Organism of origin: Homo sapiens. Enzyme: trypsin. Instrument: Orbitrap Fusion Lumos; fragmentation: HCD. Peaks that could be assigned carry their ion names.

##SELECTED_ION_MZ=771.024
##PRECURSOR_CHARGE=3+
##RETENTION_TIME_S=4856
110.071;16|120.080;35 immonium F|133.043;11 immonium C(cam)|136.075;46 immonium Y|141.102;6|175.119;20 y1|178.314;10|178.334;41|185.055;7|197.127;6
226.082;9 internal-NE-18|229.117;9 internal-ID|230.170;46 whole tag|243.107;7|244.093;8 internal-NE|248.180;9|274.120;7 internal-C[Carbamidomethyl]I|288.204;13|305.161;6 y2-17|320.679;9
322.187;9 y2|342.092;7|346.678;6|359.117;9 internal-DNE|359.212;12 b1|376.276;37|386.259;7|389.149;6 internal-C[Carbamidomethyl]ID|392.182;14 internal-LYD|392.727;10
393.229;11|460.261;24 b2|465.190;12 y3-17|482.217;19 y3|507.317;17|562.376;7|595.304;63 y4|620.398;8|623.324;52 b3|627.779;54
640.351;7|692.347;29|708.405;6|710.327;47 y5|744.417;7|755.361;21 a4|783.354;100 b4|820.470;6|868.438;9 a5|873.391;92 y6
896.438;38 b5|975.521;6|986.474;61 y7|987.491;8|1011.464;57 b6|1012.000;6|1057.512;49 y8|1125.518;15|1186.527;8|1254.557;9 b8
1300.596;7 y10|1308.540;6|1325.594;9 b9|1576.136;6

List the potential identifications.
[TMT6plex]-ETYC[Carbamidomethyl]IDNEALYDIC[Carbamidomethyl]FR (99%)

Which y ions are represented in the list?
y1, y2, y3, y4, y5, y6, y7, y8 and y10.

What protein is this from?
Tubulin beta-3 chain (TUBB3, Q13509), residues 198 to 213 (other genes whose proteins hold it: 5).

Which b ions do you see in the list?
b1, b2, b3, b4, b5, b6, b8 and b9.